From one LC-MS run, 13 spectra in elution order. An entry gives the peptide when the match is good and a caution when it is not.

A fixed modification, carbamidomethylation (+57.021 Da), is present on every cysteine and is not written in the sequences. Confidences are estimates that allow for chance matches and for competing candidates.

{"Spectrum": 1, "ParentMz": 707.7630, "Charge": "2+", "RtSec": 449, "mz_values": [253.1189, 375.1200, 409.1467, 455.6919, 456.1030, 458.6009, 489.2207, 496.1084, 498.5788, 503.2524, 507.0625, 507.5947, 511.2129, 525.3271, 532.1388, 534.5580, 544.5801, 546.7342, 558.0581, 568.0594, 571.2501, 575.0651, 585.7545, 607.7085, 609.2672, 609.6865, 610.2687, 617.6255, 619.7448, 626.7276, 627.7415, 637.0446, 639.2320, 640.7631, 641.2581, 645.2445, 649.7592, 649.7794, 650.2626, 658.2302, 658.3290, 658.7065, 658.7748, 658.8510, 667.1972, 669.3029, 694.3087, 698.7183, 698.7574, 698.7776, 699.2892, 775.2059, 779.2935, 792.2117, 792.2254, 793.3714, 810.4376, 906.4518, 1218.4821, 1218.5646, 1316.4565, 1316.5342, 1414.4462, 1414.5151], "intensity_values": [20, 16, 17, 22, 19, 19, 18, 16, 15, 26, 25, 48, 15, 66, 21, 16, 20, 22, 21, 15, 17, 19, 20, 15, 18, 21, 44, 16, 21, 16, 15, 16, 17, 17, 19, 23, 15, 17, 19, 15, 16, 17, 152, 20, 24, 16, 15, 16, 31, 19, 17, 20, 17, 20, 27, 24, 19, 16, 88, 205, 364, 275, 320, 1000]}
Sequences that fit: {"HDSS(ph)DTS(ph)PPRR": 0.60, "HDSS(ph)DT(ph)SPPRR": 0.15, "HDS(ph)SDTS(ph)PPRR": 0.10}
Localization is not certain.
Matched peaks (first sequence): 1414.5151 [precursor]; 658.7748 [precursor-H3PO4++]; 525.3271 [y4]; 698.7574 [precursor-H2O++]; 792.2254 [b7-H3PO4]; 793.3714 [y6]; 810.4376 [y7-H3PO4]; 489.2207 [y8-H3PO4++]; 409.1467 [b4-H3PO4]; 639.2320 [y10++]

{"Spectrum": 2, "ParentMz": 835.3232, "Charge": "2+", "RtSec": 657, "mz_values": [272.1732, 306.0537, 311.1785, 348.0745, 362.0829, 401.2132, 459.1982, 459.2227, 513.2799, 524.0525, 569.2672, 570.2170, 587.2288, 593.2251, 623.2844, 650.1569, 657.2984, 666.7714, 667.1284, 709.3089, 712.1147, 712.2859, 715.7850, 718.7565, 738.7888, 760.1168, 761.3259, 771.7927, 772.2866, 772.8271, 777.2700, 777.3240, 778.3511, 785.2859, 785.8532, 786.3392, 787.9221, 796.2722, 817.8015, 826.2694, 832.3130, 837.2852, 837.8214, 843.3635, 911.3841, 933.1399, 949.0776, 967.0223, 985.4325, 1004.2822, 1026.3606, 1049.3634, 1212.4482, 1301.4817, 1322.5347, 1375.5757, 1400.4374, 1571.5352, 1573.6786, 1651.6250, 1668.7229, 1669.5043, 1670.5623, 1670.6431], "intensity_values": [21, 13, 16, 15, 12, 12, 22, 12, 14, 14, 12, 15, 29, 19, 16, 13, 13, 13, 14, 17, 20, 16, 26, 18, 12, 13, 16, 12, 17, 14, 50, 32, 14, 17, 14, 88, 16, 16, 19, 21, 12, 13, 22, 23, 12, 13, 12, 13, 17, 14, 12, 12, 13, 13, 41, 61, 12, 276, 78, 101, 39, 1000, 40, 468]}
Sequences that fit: {"GAAEEEQQDS(ph)GSEPR": 0.60, "GAAEEEQQDSGS(ph)EPR": 0.30}
Localization is not certain.
Matched peaks (first sequence): 587.2288 [b6]; 272.1732 [y2]; 985.4325 [y9-H3PO4]; 1212.4482 [y10]; 401.2132 [y3]

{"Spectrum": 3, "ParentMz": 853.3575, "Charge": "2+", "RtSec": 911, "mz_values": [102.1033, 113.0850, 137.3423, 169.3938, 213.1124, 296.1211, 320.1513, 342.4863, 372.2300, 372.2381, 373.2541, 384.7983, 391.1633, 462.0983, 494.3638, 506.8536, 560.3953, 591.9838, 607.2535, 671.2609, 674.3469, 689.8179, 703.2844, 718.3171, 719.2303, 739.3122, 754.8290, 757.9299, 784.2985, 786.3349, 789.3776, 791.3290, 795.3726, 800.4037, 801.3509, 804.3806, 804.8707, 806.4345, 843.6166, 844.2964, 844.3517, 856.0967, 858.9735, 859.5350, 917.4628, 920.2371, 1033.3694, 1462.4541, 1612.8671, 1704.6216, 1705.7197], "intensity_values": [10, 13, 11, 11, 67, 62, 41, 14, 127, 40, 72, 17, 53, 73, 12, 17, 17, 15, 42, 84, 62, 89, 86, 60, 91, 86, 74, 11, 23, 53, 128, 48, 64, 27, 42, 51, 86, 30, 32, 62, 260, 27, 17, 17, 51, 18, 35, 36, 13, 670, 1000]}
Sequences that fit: {"TQAS(ph)SSFQDSSQPAGK": 0.30, "TQASSS(ph)FQDSSQPAGK": 0.30, "TQASS(ph)SFQDSSQPAGK": 0.25}
Localization is not certain.
Matched peaks (first sequence): 844.3517 [precursor-H2O++]; 789.3776 [y8]; 372.2300 [y4]; 689.8179 [y14-H3PO4++]; 703.2844 [y13++]; 674.3469 [y7]; 804.3806 [precursor-H3PO4++]

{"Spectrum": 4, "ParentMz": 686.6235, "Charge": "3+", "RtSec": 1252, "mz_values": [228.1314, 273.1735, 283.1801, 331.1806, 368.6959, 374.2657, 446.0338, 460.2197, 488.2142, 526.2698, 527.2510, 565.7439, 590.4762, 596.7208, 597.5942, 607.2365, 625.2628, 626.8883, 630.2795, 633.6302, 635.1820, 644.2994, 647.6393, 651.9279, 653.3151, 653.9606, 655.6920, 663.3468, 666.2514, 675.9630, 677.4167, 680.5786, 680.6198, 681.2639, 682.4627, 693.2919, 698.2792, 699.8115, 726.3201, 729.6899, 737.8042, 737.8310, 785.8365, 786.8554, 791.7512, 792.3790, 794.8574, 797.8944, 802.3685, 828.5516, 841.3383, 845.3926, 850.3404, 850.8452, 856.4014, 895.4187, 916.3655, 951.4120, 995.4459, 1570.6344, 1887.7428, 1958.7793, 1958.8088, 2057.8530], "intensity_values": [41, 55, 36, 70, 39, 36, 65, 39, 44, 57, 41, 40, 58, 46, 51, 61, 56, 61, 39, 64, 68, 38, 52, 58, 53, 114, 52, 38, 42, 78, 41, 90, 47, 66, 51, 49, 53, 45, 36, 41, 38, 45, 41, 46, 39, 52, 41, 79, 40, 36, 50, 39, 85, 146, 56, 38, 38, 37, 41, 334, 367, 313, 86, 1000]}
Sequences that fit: {"VAGMEPDRENS(ph)STDDNLK": 0.75, "VAGMEPDRENSS(ph)TDDNLK": 0.10, "VAGMEPDRENSST(ph)DDNLK": 0.05}
Localization is not certain.
Matched peaks (first sequence): 2057.8530 [precursor]; 1887.7428 [y16]; 1570.6344 [y13]; 1958.7793 [y17]; 850.8452 [b16-H3PO4++]; 653.9606 [precursor-H3PO4+++]; 850.3404 [y14++]; 856.4014 [b8]; 792.3790 [y7]; 841.3383 [y14-H2O++]; 680.6198 [precursor-H2O+++]; 488.2142 [b5]; 785.8365 [y13++]; 228.1314 [b3]; 460.2197 [a5]

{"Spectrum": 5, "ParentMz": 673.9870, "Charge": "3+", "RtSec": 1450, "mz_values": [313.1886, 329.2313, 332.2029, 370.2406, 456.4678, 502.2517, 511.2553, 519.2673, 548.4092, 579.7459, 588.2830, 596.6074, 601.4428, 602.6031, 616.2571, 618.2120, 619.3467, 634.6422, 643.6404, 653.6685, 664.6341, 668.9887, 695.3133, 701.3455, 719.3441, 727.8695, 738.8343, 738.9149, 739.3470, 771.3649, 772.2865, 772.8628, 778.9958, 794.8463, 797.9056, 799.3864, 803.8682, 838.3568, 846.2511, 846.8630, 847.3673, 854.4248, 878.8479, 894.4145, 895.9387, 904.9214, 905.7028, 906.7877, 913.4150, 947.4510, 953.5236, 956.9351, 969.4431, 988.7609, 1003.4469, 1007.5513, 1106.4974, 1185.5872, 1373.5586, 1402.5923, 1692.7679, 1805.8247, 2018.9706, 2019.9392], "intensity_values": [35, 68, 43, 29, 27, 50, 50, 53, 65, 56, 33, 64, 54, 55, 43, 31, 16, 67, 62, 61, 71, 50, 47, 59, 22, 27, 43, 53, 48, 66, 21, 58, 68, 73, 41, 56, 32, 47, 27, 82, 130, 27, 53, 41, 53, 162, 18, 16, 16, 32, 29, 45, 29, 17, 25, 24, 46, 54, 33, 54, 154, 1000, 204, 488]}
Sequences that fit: {"TLLSESSSQSSKS(ph)PSLSSK": 0.55, "TLLSESSSQSSKSPS(ph)LSSK": 0.05, "TLLSESSSQSSKSPSLS(ph)SK": 0.05, "TLLSESSSQSSKSPSLSS(ph)K": 0.05}
Localization is not certain.
Matched peaks (first sequence): 1805.8247 [y17]; 2019.9392 [precursor]; 847.3673 [y16++ M+1]; 846.8630 [y16++]; 794.8463 [y15-NH3++]; 701.3455 [b14-H3PO4++]; 602.6031 [y17+++]; 1402.5923 [b13]; 695.3133 [y13++]; 838.3568 [y16-NH3++]; 738.8343 [y14++]; 894.4145 [y17-H2O++]; 854.4248 [y17-H3PO4++]; 1003.4469 [b10-NH3]

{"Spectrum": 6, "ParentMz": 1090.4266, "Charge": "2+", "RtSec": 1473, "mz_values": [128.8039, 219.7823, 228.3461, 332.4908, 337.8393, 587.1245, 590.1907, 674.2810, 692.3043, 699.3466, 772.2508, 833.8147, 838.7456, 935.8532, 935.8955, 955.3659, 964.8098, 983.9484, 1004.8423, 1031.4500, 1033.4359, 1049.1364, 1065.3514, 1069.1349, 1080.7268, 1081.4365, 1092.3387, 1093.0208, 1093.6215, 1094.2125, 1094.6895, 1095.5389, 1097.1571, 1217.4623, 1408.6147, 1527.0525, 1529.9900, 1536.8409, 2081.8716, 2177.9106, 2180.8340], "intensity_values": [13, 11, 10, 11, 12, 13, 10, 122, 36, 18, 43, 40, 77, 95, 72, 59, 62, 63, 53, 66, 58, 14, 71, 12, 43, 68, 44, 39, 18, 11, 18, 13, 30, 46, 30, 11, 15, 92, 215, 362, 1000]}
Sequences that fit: {"TEMDKS(ph)PFNSPS(ph)PQDSPR": 0.20, "T(ph)EMDKSPFNSPS(ph)PQDSPR": 0.15, "TEMDKSPFNS(ph)PS(ph)PQDSPR": 0.10}
Localization is not certain.
Matched peaks (first sequence): 674.2810 [b6-H3PO4]; 1081.4365 [precursor-H2O++]; 1217.4623 [b10]; 772.2508 [b6]; 1408.6147 [y12]; 699.3466 [y6]

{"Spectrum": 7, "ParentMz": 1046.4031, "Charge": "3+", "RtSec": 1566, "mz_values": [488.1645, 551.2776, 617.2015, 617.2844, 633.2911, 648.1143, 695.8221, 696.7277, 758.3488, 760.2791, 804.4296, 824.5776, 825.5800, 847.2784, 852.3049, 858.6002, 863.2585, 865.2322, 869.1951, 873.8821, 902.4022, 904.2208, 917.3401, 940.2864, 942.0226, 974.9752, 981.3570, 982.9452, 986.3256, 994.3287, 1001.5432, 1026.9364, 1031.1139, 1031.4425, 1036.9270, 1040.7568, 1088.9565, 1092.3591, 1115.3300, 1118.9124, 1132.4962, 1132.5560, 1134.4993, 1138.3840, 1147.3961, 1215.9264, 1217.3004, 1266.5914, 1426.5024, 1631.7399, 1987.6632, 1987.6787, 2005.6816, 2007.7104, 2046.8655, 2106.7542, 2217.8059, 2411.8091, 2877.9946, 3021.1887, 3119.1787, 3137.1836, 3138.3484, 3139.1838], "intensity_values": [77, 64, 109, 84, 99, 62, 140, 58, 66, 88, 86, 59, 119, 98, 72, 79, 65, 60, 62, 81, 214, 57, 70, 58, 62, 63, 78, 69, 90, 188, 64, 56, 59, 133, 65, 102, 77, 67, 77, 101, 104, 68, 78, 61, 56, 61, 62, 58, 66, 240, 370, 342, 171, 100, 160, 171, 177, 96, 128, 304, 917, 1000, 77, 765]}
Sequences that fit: {"GEADDEDDDEDGQDNQGTVTEGSS(ph)PAYLK": 0.70, "GEADDEDDDEDGQDNQGTVTEGSSPAY(ph)LK": 0.20}
Localization is not certain.
Matched peaks (first sequence): 3137.1836 [precursor]; 1987.6787 [b19-H2O]; 1631.7399 [y15]; 902.4022 [y8]; 2217.8059 [b21-H2O]; 2106.7542 [b20]; 2005.6816 [b19]; 2046.8655 [y19]; 1031.4425 [y9]; 2877.9946 [b27]; 617.2015 [b6]; 1132.4962 [y10]; 804.4296 [y8-H3PO4]; 873.8821 [y16++]; 488.1645 [b5]; 758.3488 [y6]

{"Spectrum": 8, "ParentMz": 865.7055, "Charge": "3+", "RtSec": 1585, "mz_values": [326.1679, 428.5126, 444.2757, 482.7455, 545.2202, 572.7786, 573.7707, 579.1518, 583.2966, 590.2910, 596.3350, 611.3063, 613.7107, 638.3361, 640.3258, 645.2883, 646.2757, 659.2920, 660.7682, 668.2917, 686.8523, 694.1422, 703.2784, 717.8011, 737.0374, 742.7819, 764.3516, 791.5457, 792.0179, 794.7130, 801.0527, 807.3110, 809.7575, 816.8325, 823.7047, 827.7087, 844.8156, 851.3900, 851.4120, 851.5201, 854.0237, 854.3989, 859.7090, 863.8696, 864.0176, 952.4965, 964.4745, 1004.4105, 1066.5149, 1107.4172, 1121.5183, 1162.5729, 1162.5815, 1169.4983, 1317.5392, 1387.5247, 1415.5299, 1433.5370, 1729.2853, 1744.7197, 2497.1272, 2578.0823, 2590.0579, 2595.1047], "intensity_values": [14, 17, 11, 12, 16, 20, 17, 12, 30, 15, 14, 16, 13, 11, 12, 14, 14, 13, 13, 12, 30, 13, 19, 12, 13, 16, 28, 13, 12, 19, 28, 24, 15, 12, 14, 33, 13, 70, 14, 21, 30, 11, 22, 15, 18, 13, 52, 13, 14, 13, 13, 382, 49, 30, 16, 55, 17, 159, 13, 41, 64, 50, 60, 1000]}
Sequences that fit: {"EQGTES(ph)RSST(ph)PLPTISSSAENTR": 0.25, "EQGTESRS(ph)ST(ph)PLPTISSSAENTR": 0.20, "EQGTESRSS(ph)T(ph)PLPTISSSAENTR": 0.15, "EQGTES(ph)RSS(ph)TPLPTISSSAENTR": 0.10}
Localization is not certain.
Matched peaks (first sequence): 2595.1047 [precursor]; 1162.5729 [y11]; 1433.5370 [b12]; 851.3900 [y8]; 964.4745 [y9]; 1744.7197 [b15]; 686.8523 [y13++]; 1169.4983 [y21++]; 764.3516 [y7]; 807.3110 [b14-H2O++]; 859.7090 [precursor-H2O+++]; 572.7786 [y11-H2O++]; 1415.5299 [b12-H2O]; 545.2202 [b5]; 863.8696 [b15-H2O++]; 590.2910 [y5]; 668.2917 [b12-H3PO4++]; 482.7455 [y9++]; 638.3361 [y12++]

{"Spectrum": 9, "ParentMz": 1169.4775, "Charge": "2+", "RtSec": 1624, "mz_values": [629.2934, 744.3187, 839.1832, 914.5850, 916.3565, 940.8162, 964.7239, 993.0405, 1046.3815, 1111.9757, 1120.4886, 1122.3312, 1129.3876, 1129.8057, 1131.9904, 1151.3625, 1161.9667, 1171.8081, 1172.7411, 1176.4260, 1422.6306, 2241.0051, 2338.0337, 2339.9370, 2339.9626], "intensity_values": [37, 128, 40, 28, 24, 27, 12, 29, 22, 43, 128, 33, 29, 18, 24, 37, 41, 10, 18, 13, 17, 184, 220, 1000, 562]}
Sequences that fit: {"RDDIEDGDS(ph)MISSATSDTGSAK": 0.15, "RDDIEDGDSMIS(ph)SATSDTGSAK": 0.10, "RDDIEDGDSMISSATS(ph)DTGSAK": 0.10, "RDDIEDGDSMISS(ph)ATSDTGSAK": 0.10}
Localization is not certain.
Matched peaks (first sequence): 744.3187 [b6]; 1120.4886 [precursor-H3PO4++]; 629.2934 [b5]; 916.3565 [b8]

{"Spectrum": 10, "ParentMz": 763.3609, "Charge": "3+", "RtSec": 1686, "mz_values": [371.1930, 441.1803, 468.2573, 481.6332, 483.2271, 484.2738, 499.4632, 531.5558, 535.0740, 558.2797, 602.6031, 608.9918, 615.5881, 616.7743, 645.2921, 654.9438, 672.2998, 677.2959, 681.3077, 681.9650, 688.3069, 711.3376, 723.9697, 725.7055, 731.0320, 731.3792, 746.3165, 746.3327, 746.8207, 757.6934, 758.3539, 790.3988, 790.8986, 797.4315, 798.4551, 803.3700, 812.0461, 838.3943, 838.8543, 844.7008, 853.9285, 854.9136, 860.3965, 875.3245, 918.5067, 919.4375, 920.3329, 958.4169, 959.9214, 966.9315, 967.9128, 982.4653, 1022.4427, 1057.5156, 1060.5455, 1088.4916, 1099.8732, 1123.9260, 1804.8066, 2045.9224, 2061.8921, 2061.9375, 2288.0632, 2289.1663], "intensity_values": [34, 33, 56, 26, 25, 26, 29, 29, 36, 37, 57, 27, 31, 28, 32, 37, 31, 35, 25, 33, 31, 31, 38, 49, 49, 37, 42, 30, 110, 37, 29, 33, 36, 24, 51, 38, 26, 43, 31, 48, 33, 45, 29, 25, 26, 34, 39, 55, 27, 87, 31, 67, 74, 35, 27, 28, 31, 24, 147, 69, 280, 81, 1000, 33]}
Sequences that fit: {"LLEQEALMEQQDPKS(ph)PSHK": 0.90}
Matched peaks: 2288.0632 [precursor]; 2061.8921 [y17]; 1804.8066 [y15]; 966.9315 [y16++]; 1022.4427 [y17-H2O++]; 982.4653 [y17-H3PO4++]; 468.2573 [y4]; 958.4169 [y8-NH3]; 838.3943 [y14++]; 746.3165 [y12++]; 757.6934 [precursor-NH3+++]; 1057.5156 [b9]; 371.1930 [internal LEQ]; 853.9285 [y15-H3PO4++]; 860.3965 [y7]; 484.2738 [b4]; 797.4315 [b7]

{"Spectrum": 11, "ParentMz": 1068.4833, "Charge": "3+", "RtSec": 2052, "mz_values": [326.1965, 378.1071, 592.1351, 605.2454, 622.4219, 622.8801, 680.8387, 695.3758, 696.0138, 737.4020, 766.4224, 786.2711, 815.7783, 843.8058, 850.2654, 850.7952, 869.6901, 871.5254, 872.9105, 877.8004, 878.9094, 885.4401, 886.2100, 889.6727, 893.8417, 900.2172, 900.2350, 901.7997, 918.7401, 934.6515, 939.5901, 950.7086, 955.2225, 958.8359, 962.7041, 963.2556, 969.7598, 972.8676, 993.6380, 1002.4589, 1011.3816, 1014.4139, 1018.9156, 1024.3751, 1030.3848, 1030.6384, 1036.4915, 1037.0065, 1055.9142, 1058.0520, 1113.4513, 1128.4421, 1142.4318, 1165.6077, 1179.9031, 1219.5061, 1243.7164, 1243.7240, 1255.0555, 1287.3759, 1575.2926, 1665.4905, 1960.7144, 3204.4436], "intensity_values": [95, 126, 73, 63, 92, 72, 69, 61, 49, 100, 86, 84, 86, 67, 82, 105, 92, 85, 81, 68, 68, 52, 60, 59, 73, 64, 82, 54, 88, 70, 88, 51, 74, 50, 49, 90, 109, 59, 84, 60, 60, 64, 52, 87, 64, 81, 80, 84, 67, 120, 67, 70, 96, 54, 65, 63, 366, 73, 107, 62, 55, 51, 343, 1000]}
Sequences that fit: {"AEPAS(ph)PDS(ph)PKGSSETETEPPVALAPGPAPTR": 0.25, "AEPAS(ph)PDSPKGSS(ph)ETETEPPVALAPGPAPTR": 0.05, "AEPAS(ph)PDSPKGS(ph)SETETEPPVALAPGPAPTR": 0.05, "AEPASPDS(ph)PKGSS(ph)ETETEPPVALAPGPAPTR": 0.05}
Localization is not certain.
Matched peaks (first sequence): 1243.7164 [y13]; 1960.7144 [b18]; 737.4020 [y15++]; 766.4224 [y8]; 1219.5061 [b23++]; 695.3758 [y7]

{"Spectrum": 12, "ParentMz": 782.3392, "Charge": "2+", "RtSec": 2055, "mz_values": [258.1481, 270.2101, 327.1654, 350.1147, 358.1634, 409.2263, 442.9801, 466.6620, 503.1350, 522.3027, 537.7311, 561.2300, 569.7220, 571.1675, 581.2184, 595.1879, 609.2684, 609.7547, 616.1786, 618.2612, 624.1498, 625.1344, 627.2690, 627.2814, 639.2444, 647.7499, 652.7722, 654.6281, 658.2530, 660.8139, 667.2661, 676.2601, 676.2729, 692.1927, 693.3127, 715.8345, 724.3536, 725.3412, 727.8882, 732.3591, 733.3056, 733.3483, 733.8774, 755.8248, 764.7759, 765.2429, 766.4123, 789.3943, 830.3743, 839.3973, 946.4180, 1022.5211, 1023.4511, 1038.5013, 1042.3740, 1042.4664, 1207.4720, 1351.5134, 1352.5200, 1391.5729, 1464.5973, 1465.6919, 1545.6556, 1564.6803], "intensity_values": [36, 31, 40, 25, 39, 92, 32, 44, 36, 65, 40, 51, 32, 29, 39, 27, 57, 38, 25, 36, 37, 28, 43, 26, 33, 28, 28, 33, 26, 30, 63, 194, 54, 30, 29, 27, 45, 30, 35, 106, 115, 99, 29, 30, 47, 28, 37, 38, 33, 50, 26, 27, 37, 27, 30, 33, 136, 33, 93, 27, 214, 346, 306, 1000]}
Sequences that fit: {"VLGSS(ph)NSDSDLFSR": 0.55, "VLGSSNS(ph)DSDLFSR": 0.25, "VLGS(ph)SNSDSDLFSR": 0.20}
Localization is not certain.
Matched peaks (first sequence): 1464.5973 [y13]; 676.2601 [y12++]; 1207.4720 [y10]; 733.3483 [precursor-H3PO4++]; 522.3027 [y4]; 839.3973 [y7]; 724.3536 [y6]; 627.2690 [y12-H3PO4++]; 639.2444 [y11-NH3++]; 1351.5134 [y12]; 1042.3740 [b10]; 647.7499 [y11++]

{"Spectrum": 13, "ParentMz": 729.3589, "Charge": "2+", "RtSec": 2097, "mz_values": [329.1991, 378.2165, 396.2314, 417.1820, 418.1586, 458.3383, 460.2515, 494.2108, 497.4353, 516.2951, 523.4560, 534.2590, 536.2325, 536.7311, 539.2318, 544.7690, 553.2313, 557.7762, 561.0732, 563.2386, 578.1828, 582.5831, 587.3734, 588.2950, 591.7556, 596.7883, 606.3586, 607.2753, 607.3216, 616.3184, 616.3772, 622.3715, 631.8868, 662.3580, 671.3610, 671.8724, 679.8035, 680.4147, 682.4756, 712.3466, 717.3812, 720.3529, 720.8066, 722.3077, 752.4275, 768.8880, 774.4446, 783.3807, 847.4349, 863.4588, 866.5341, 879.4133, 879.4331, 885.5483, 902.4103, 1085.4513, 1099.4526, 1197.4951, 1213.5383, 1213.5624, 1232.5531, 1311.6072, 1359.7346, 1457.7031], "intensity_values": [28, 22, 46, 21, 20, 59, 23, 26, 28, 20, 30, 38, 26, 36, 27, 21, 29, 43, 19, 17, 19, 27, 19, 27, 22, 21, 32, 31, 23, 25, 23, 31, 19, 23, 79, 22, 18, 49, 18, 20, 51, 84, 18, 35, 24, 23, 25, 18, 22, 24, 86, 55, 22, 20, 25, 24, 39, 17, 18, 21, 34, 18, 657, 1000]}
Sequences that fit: {"KPST(ph)PLS(ph)EVIVK": 0.65, "KPS(ph)TPLS(ph)EVIVK": 0.35}
Localization is not certain.
Matched peaks (first sequence): 866.5341 [y8-H3PO4]; 720.3529 [precursor-H2O++]; 458.3383 [y4]; 396.2314 [b4-H3PO4]; 557.7762 [b10-H3PO4++]; 1099.4526 [b9]; 1232.5531 [y10]; 606.3586 [b6-H3PO4]; 494.2108 [b4]; 902.4103 [b8-H3PO4]; 616.3184 [y11-H3PO4++]; 607.3216 [b11-H3PO4++]; 587.3734 [y5]; 1311.6072 [b11]

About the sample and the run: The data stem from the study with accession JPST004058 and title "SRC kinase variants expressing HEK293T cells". The sample was prepared from Homo sapiens. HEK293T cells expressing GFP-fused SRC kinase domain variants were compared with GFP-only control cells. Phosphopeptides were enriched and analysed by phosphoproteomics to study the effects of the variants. Sample details: strain: HEK293T; material: cell lysate; extract: TiO2 phosphopeptide enrichment. Peptides were produced with trypsin as the protease.